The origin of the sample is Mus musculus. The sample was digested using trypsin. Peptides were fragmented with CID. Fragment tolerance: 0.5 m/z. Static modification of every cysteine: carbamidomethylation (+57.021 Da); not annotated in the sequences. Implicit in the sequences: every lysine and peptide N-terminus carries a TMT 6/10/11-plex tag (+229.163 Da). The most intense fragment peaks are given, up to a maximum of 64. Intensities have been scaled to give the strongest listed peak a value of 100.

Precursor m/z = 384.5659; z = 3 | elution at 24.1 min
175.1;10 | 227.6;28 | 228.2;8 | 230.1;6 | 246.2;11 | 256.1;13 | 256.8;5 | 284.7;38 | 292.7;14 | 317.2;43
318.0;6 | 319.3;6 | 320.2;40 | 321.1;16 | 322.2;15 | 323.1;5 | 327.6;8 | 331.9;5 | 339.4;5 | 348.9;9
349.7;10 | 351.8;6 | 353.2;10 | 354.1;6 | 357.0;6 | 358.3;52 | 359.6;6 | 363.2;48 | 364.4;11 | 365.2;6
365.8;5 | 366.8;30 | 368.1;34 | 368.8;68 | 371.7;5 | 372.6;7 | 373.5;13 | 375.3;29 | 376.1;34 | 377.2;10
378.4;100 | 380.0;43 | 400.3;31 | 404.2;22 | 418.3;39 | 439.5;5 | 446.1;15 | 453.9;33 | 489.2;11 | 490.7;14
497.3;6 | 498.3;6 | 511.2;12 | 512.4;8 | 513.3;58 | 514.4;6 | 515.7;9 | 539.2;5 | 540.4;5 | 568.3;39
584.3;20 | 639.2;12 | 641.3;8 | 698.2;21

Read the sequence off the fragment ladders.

Taking the precursor at m/z 384.5659 with its charge of 3+, we get a neutral mass of 1150.676 Da.

y ions read from the C-terminal end; the starting point is water plus a proton (19.018):
y1 175.1: +156.1 = R
y2 246.2: +71.1 = A
y3 317.2: +71.0 = A
y5 511.2: +194.0 = a gap that fits G + H, or P + P (order open)
y6 568.3: +57.1 = G
y7 639.2: +70.9 = A
The whole peptide (MH+) lies 512.5 above the last y ion, matching a gap that fits P + W, after taking off the terminal +229.16 (order open)

Reading from the N-terminal end, the b series starts at a proton (1.007):
b2 400.3: +399.3 = a gap that fits A + V, or G + L/I, after taking off the terminal +229.16 (order open)
b3 513.3: +113.0 = L/I
b4 584.3: +71.0 = A
b5 641.3: +57.0 = G
b6 698.2: +56.9 = G

Across the two ladders, b 698.2 to the complement of y 317.2: 137.3 = H

Sequence with mass gaps: [gap 399.3]LAGGHAAR. L = Leu or Ile.

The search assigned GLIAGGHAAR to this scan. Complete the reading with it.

Gap 399.3 -> (tmt)-GL (399.268)
Total: 1150.677 Da calculated, 1150.676 Da from the precursor.

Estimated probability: 99%
Ions assigned:
ion	m/z
y1	175.1
y2	246.2
y3	317.2
y4²⁺	227.6
y5	511.2
y5²⁺	256.1
y6	568.3
y6²⁺	284.7
y7	639.2
y7²⁺	320.2
b2	400.3
b3	513.3
b4	584.3
b5	641.3
b6	698.2
b6²⁺	349.7
b7²⁺	418.3
b9²⁺	489.2
b8²⁺ or y4	453.9
b3 iso1	514.4